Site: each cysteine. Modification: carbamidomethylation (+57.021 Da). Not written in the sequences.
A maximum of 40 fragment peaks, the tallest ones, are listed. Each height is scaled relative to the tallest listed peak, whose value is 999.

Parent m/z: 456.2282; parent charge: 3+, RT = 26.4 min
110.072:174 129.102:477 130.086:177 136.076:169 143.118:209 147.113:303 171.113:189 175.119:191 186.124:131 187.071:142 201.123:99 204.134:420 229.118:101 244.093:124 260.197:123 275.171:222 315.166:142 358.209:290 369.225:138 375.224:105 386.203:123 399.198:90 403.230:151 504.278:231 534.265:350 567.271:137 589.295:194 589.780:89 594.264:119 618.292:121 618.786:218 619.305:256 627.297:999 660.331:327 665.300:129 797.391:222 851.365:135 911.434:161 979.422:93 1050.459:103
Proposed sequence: LGQ(deam)GVNHAADQAGK
Chance of being right: 98%
PTMs: deamidation on Q3; Molecular formula: C56H91N19O21; Calculated mass: 1365.6637 Da; Bond coverage: 11 of 13; From protein: Suprabasin (SBSN, Q6UWP8); Position in protein: 494-507; Protein's organism: Homo sapiens; Residues the ladder does not order: G4-V5, A9-D10
Ions assigned: 147.113 = y1 | 204.134 = y2 | 275.171 = y3 | 403.230 = y4 | 589.295 = y6 | 660.331 = y7 | 797.391 = y8 | 399.198 = y8++ | 911.434 = y9 | 534.265 = y11++ | 627.297 = y13++ | 171.113 = b2 | 129.102 = y1-H2O | 130.086 = y1-NH3 | 186.124 = y2-H2O | 386.203 = y4-NH3 | 589.780 = y12-H2O++ | 618.292 = y13-H2O++ | 618.786 = y13-NH3++ | 143.118 = a2 | 187.071 = internal GQ(deam) | 244.093 = internal DQ | 110.072 = immonium H

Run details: The sample is from Homo sapiens. Experimental condition: material: saliva; clinical group: healthy; fraction: 2. Proteins were proteolysed with trypsin. Peptide fragmentation: HCD.